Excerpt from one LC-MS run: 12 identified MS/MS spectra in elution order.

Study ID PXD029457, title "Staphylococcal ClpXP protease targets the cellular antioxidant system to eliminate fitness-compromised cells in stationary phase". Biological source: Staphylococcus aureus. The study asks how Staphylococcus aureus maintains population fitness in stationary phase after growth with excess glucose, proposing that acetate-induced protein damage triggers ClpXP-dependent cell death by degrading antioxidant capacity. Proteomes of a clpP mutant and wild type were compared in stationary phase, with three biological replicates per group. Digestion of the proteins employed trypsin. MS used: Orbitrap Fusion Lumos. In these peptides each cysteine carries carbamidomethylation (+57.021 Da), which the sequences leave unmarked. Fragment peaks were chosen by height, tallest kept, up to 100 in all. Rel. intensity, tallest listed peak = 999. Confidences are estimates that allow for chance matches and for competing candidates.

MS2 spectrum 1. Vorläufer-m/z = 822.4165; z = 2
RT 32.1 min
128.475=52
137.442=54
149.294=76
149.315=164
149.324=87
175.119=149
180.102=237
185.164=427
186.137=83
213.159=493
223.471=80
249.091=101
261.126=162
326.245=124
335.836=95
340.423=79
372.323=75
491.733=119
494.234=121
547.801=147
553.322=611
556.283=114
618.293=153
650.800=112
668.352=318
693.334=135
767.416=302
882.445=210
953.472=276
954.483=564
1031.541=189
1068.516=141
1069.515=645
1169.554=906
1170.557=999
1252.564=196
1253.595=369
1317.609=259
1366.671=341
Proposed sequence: IVIM[Oxidation]TDADVDGAHIR via the M+2 peak
Probability correct: 0.90
Next best: none found
Bonds covered: 10 of 14
Assigned peaks: y1 +R 175.119, y5 553.322, y6 +D 668.352, y7 +V 767.416, y8 +D 882.445, y9 +A 953.472, y10 +D 1068.516, y11 +T 1169.554, b2 +IV 213.159, b3 +I 326.245, a2 185.164, internal M[Oxidation]T 249.091, internal IM[Oxidation] 261.126, y9 isotope 954.483, y10 isotope 1069.515, y11 isotope 1170.557

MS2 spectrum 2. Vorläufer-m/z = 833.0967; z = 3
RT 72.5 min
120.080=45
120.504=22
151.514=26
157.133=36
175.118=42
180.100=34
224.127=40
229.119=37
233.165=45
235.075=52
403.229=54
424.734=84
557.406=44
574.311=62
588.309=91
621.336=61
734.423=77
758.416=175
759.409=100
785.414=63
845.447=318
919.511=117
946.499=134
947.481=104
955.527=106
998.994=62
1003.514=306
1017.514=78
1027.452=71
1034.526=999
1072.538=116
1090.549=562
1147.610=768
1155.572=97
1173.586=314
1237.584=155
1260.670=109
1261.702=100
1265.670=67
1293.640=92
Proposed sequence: K[Acetyl]LAHEINADLIM[Oxidation]SGTSGLNAVER
Probability correct: 0.85
Next best: none found
Bonds covered: 14 of 22
Assigned peaks: y1 +R 175.118, y3 +VE 403.229, y5 +NA 588.309, y7 +GL 758.416, y8 +S 845.447, y9 +T 946.499, y10 +G 1003.514, y11 +S 1090.549, y12 +M[Oxidation] 1237.584, b5 621.336, b6 +I 734.423, b7 2+ +N 424.734, b9 +AD 1034.526, b10 +L 1147.610, b10 2+ 574.311, y11-H2O 1072.538, y12-CH4SO 1173.586, y22-NH3 2+ 1155.572, internal DL 229.119, internal M[Oxidation]S 235.075

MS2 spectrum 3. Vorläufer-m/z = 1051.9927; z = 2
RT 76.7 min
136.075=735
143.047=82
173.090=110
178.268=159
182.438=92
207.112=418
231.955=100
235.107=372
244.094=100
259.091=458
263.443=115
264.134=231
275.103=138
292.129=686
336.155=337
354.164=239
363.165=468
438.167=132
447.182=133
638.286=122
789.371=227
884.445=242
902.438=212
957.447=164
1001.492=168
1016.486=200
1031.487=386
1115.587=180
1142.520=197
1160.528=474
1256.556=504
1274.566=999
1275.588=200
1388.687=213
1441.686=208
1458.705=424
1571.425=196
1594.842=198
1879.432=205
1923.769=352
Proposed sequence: EELSSDKLEENIAYQYAT
Probability correct: 0.90
Next best: none found
Bonds covered: 7 of 17
Assigned peaks: y3 +YAT 354.164, b2 +EE 259.091, b8 902.438, b9 +E 1031.487, b10 +E 1160.528, b11 +N 1274.566, b13 +IA 1458.705, y2-H2O 173.090, y3-H2O 336.155, b8-H2O 884.445, b10-H2O 1142.520, b11-H2O 1256.556, internal AY-CO 207.112, internal AY 235.107, internal EN 244.094, internal YQ-CO 264.134, internal YQ 292.129, internal AYQ 363.165, imm. Y 136.075

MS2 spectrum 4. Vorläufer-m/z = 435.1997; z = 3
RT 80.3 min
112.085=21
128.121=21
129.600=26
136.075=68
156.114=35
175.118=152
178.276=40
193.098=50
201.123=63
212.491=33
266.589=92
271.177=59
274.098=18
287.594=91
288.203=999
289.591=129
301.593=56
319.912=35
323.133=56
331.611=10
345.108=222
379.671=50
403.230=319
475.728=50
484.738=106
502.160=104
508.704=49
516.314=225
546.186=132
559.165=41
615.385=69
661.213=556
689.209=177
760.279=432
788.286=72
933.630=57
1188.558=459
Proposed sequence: DGYSVEVIDLR with a calcium ion in place of two protons (+37.947 Da); the site is not settled
Probability correct: 0.90
Next best: none found
Assigned peaks: y1 +R 175.118, y2 +L 288.203, y3 +D 403.230, y4 +I 516.314, y5 +V 615.385, y8 2+ +SVE[Cation:Ca] 484.738, y10 +GY 1188.558, b6 689.209, y2-NH3 271.177, a6 661.213, imm. R-NH3 112.085, imm. Y 136.075

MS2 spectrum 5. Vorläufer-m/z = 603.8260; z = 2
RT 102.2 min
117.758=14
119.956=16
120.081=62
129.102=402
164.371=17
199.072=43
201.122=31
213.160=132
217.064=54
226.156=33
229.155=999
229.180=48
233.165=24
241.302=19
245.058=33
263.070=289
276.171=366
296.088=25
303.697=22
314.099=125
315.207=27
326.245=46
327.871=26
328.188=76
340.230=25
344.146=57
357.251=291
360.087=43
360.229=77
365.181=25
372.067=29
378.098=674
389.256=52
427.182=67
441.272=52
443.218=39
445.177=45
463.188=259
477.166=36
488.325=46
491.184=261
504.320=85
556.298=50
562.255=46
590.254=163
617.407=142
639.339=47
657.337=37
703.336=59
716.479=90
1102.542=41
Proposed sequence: M[Oxidation]DDIVLFKPL
Probability correct: 0.99
Next best: none found
Bonds covered: 7 of 9
Assigned peaks: y2 +PL 229.155, y3 +K 357.251, y4 +F 504.320, y5 +L 617.407, y6 +V 716.479, b2 +M[Oxidation]D 263.070, b3 +D 378.098, b4 +I 491.184, b5 +V 590.254, b6 +L 703.336, b2-CH4SO 199.072, b2-H2O 245.058, b3-CH4SO 314.099, b3-H2O 360.087, b4-CH4SO 427.182, b6-CH4SO 639.339, a4 463.188, a5 562.255, internal IV 213.160, internal KP 226.156, internal FK 276.171, internal IVL 326.245, internal DIV 328.188, internal DDI 344.146, internal VLF 360.229, internal LFK 389.256, internal DIVL 441.272, internal DDIV 443.218, internal VLFK 488.325, imm. F 120.081

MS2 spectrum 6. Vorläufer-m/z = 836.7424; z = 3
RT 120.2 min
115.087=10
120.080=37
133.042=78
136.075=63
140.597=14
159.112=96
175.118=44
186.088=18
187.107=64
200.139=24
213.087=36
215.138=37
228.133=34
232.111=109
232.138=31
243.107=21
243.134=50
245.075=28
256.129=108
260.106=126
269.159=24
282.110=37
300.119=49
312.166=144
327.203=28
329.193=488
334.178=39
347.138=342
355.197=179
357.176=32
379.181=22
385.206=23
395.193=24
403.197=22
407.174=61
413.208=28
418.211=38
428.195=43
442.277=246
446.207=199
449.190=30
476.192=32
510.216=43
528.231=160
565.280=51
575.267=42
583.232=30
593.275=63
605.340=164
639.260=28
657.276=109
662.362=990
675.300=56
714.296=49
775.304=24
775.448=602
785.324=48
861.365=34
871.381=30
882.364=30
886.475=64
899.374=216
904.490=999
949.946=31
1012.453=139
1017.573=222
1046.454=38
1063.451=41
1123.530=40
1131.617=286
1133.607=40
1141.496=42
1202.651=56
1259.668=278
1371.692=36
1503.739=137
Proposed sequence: SVCVFPDSLDEGANIEIGYLPGR
Probability correct: 0.99
Next best: none found
Bonds covered: 17 of 22
Assigned peaks: y1 +R 175.118, y2 +G 232.138, y3 +P 329.193, y4 +L 442.277, y5 +Y 605.340, y6 +G 662.362, y7 +I 775.448, y8 +E 904.490, y9 +I 1017.573, y10 +N 1131.617, y11 +A 1202.651, y12 +G 1259.668, y14 +DE 1503.739, b2 +SV 187.107, b3 +C 347.138, b4 +V 446.207, b5 +F 593.275, y3-NH3 312.166, y8-H2O 886.475, y13-NH3 1371.692, b4-H2O 428.195, b5-H2O 575.267, a2 159.112, a4 418.211, a5 565.280, internal AN 186.088, internal NI-CO 200.139, internal PD 213.087, internal IE-CO 215.138, internal NI 228.133, internal VC-CO 232.111, internal GAN 243.107, internal IE 243.134, internal DE 245.075, internal VC 260.106, internal PDS-H2O 282.110, internal PDS 300.119, internal IGY 334.178, internal NIE 357.176, internal CVF 407.174, internal PDSLD 528.231, internal PDSLDE 657.276, imm. F 120.080, imm. C(cam) 133.042, imm. Y 136.075

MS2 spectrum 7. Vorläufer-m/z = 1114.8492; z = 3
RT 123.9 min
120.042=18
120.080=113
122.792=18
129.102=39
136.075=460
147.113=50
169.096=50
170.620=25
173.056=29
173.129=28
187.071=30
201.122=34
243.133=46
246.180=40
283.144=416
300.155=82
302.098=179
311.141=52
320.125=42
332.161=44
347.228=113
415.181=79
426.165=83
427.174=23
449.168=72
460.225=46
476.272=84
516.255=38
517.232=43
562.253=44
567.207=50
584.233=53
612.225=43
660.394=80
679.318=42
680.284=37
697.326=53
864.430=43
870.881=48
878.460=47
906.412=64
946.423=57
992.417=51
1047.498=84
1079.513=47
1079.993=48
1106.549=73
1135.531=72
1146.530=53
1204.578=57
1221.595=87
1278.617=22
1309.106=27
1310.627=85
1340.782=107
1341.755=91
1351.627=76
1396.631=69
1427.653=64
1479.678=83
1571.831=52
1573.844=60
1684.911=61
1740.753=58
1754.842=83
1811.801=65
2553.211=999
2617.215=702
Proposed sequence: YFDGELPAYQGPLHELDEEMEAM[Oxidation]ALETVK via the M+1 peak
Probability correct: 0.85
Next best: none found
Bonds covered: 12 of 28
Assigned peaks: y1 +K 147.113, y2 +V 246.180, y3 +T 347.228, y4 +E 476.272, y6 +AL 660.394, y8 +AM[Oxidation] 878.460, y12 1396.631, y19 2+ 1079.513, y23 2617.215, y23 2+ 1309.106, b2 +YF 311.141, b3 +D 426.165, b5 +GE 612.225, y1-H2O 129.102, y23-CH4SO 2553.211, a2 283.144, a5 584.233, internal GEL 300.155, internal DGE 302.098, internal FDG 320.125, internal PAY 332.161, internal DGEL 415.181, internal FDGE 449.168, imm. F 120.080, imm. Y 136.075

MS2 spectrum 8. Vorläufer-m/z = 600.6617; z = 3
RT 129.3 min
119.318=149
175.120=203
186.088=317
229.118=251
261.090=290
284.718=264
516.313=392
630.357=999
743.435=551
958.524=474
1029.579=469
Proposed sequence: ANMEVIIANTLNELVR
Probability correct: 0.90
Next best: none found
Bonds covered: 7 of 15
Assigned peaks: y1 +R 175.120, y4 +ELV 516.313, y5 +N 630.357, y6 +L 743.435, y8 +NT 958.524, y9 +A 1029.579, b2 +AN 186.088, internal EV 229.118, internal ME 261.090

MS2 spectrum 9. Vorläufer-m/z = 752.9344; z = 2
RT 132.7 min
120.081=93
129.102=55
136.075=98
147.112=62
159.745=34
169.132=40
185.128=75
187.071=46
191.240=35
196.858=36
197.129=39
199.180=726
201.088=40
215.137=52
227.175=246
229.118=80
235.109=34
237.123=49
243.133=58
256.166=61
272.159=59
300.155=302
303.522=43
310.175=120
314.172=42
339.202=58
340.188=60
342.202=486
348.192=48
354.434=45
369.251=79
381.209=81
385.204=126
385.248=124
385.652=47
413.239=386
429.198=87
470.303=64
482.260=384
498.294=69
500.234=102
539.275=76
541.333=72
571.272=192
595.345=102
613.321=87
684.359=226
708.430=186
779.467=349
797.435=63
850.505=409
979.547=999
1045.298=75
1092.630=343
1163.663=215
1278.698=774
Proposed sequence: LIDAIEAALITAYK
Probability correct: 0.99
Next best: none found
Bonds covered: 12 of 13
Assigned peaks: y1 +K 147.112, y2 +Y 310.175, y3 +A 381.209, y4 +T 482.260, y5 +I 595.345, y6 +L 708.430, y7 +A 779.467, y8 +A 850.505, y9 +E 979.547, y10 +I 1092.630, y11 +A 1163.663, y12 +D 1278.698, b2 +LI 227.175, b3 +D 342.202, b4 +A 413.239, b8 797.435, y1-H2O 129.102, a2 199.180, internal AI 185.128, internal DA 187.071, internal IT-H2O 197.129, internal EA 201.088, internal IT 215.137, internal ID 229.118, internal AY 235.109, internal IE 243.133, internal AAL 256.166, internal IDA 300.155, internal AIE 314.172, internal AALI 369.251, internal DAIE 429.198, imm. Y 136.075

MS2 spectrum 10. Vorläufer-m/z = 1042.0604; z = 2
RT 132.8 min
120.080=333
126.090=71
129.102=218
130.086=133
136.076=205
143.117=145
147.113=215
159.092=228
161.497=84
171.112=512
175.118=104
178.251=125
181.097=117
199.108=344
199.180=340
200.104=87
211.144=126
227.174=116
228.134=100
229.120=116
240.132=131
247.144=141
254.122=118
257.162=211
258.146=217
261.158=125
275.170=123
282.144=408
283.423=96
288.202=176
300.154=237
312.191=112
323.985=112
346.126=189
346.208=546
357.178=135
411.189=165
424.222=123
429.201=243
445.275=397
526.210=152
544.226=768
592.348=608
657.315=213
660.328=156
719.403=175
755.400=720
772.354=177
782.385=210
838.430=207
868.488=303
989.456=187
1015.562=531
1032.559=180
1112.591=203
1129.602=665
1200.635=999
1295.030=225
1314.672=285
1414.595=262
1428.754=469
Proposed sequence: LLPTTEDLANFLYFVAQK
Probability correct: 0.99
Next best: none found
Bonds covered: 12 of 17
Assigned peaks: y1 +K 147.113, y2 +Q 275.170, y3 +A 346.208, y4 +V 445.275, y5 +F 592.348, y6 +Y 755.400, y7 +L 868.488, y8 +F 1015.562, y9 +N 1129.602, y10 +A 1200.635, y12 +DL 1428.754, b2 +LL 227.174, y1-H2O 129.102, y1-NH3 130.086, y2-H2O 257.162, y2-NH3 258.146, y9-NH3 1112.591, a2 199.180, internal VA-CO 143.117, internal VA 171.112, internal PT-H2O 181.097, internal PT 199.108, internal AQ 200.104, internal LP 211.144, internal FV 247.144, internal FL 261.158, internal PTT-H2O 282.144, internal PTT 300.154, internal LPT 312.191, internal TED 346.126, internal FLY 424.222, internal PTTED 544.226, imm. F 120.080, imm. Y 136.076

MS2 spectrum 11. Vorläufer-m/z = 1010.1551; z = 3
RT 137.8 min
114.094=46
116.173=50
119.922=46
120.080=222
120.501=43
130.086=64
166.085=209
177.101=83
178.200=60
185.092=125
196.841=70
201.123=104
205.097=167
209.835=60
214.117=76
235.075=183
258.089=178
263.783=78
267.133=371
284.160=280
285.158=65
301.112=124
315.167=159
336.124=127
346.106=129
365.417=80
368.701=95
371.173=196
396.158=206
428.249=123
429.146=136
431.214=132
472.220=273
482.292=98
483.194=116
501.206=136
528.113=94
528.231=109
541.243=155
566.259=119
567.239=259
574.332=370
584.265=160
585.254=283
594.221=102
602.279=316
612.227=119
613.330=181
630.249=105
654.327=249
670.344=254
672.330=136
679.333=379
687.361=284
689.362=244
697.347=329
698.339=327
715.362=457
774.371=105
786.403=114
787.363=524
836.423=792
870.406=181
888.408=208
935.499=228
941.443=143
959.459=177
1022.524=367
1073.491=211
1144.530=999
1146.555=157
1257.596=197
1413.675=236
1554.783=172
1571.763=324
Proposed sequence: TTVENGIPCLTSLDTANALTNVIESM[Oxidation]TF
Probability correct: 0.90
Next best: none found
Bonds covered: 7 of 27
Assigned peaks: y1 +F 166.085, y2 +T 267.133, y4 +SM[Oxidation] 501.206, y5 +E 630.249, b4 431.214, b6 +NG 602.279, b7 +I 715.362, y3-H2O 396.158, y4-H2O 483.194, y5-H2O 612.227, y6-CH4SO 679.333, b2-H2O 185.092, b3-H2O 284.160, b5-NH3 528.231, b6-H2O 584.265, b6-NH3 585.254, b7-H2O 697.347, b7-NH3 698.339, internal NGI 285.158, internal ENG 301.112, internal TNV 315.167, internal SM[Oxidation]T 336.124, internal IPC 371.173, internal LTNV 428.249, internal PCLT 472.220, imm. F 120.080

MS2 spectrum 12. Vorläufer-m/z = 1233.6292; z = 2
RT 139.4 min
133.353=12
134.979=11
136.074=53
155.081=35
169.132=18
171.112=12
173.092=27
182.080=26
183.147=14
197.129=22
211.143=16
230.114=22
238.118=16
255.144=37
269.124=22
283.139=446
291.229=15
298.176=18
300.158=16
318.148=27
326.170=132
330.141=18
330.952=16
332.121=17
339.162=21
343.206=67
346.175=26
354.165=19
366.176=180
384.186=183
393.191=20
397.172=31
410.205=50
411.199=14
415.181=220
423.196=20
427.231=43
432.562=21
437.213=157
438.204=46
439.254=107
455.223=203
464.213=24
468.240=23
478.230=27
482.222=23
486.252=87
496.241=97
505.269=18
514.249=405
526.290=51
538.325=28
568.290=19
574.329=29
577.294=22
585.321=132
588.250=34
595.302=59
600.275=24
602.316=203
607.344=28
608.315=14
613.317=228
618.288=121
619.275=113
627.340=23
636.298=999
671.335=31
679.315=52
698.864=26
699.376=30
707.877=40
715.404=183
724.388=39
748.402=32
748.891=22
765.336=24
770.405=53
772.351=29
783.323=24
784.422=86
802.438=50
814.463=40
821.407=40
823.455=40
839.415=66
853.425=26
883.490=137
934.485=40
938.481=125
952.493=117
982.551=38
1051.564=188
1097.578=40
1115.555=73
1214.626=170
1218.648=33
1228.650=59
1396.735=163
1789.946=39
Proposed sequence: VPTTDVPLDLYLSVLGM[Oxidation]PGQTAY
Probability correct: 0.99
Next best: none found
Bonds covered: 13 of 22
Assigned peaks: y1 +Y 182.080, y3 +TA 354.165, y4 +Q 482.222, y6 +PG 636.298, y7 +M[Oxidation] 783.323, b2 +VP 197.129, b3 +T 298.176, b5 +TD 514.249, b6 +V 613.317, b8 +PL 823.455, b9 +D 938.481, b10 +L 1051.564, b11 +Y 1214.626, y4-H2O 464.213, y6-H2O 618.288, y6-NH3 619.275, b5-H2O 496.241, b6-H2O 595.302, b13-H2O 1396.735, a2 169.132, a5 486.252, a6 585.321, internal PGQ 283.139, internal LGM[Oxidation] 318.148, internal PLD 326.170, internal PGQT 384.186, internal PTTD 415.181, internal PLDL 439.254, internal PGQTA 455.223, internal PLDLY 602.316, internal PLDLYL 715.404, imm. Y 136.074